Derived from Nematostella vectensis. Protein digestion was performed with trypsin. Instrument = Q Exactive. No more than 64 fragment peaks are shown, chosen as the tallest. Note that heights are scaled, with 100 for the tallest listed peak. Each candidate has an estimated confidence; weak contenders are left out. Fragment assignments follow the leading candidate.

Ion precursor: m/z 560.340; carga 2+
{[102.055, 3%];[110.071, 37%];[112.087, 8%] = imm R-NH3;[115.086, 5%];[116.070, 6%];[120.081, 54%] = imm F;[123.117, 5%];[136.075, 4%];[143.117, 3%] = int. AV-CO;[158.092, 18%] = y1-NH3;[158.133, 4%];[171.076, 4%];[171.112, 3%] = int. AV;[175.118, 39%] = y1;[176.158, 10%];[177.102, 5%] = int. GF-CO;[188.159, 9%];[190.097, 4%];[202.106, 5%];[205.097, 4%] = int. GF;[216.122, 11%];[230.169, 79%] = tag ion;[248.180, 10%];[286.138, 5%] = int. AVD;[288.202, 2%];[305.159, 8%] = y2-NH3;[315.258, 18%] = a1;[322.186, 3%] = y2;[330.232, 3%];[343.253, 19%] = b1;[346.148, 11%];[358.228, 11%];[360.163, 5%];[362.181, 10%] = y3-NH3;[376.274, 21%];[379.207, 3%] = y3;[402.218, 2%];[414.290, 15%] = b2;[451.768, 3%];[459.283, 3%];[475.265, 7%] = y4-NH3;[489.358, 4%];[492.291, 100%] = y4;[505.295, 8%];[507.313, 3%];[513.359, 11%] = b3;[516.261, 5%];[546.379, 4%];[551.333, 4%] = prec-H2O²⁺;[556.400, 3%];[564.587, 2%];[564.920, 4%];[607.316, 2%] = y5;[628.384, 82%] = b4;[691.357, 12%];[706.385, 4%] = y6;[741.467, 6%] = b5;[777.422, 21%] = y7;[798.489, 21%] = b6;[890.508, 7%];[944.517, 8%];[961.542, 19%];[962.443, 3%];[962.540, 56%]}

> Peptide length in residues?
Peptide length = 8 residues.

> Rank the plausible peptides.
  [TMT6plex]-IAVDLGFR [0.99]

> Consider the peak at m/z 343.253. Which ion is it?
Assignment for m/z 343.253: b1, i.e. the first residue (I), charge 1+.

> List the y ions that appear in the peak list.
y1, y2, y3, y4, y5, y6 and y7.

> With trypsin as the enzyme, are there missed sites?
Missed sites: 0.